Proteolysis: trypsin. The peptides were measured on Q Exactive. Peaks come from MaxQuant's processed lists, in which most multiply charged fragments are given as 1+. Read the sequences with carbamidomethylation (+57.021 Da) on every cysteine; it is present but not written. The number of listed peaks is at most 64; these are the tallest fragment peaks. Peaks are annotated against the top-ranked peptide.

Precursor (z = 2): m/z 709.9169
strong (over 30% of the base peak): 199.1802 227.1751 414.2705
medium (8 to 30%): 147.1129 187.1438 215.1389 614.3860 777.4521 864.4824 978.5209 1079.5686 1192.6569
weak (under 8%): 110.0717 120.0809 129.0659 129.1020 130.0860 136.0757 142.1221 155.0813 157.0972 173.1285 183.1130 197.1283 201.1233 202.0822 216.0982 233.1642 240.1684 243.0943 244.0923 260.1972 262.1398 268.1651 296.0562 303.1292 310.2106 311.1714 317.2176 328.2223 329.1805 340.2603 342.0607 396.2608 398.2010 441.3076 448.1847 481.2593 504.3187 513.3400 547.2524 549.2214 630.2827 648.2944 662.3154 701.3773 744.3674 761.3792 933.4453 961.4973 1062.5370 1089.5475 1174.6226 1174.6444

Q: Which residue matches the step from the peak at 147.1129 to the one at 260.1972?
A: Peak-to-peak difference 113.0843; matches leucine or isoleucine (L/I), residue mass 113.0841.

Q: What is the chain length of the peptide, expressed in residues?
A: Length: 13 residues.

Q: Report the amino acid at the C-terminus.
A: Lysine, i.e. K.

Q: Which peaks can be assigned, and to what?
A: y1 +K = 147.11; y2 +L = 260.20; y3 +G = 317.22; y4 +P = 414.27; y5 +V = 513.34; y6 +T = 614.39; y7 +Y = 777.45; y8 +S = 864.48; y9 +N = 978.52; y10 +T = 1079.57; y11 +L = 1192.66; b2 +LI = 227.18; b3 +L = 340.26; b4 +T = 441.31; y1-18 = 129.10; y1-17 = 130.09; y4-18 = 396.26; y9-17 = 961.50; y10-17 = 1062.54; y11-18 = 1174.64; a2 = 199.18; int. PG = 155.08; int. TV-28 = 173.13; int. TV-18 = 183.11; int. LT-28 = 187.14; int. VP = 197.13; int. TV = 201.12; int. NS = 202.08; int. LT = 215.14; int. TN = 216.10; int. PGL = 268.17; int. TNS = 303.13; int. ILT-18 = 310.21; int. LTN-18 = 311.17; int. ILT = 328.22; int. LTN = 329.18; immonium Y = 136.08

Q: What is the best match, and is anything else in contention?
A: LILTNSYTVPGLK
Estimated confidence: high

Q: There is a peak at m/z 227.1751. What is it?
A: The annotation at m/z 227.1751 is b2, which stands for the first 2 residues (LI), charge 1+.

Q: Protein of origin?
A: Titin isoform X1 (ttn.1, A0AC58GHJ4), residues 10039 to 10051.

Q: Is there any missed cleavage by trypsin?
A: None were missed.

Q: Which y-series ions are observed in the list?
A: y1, y2, y3, y4, y5, y6, y7, y8, y9, y10 and y11.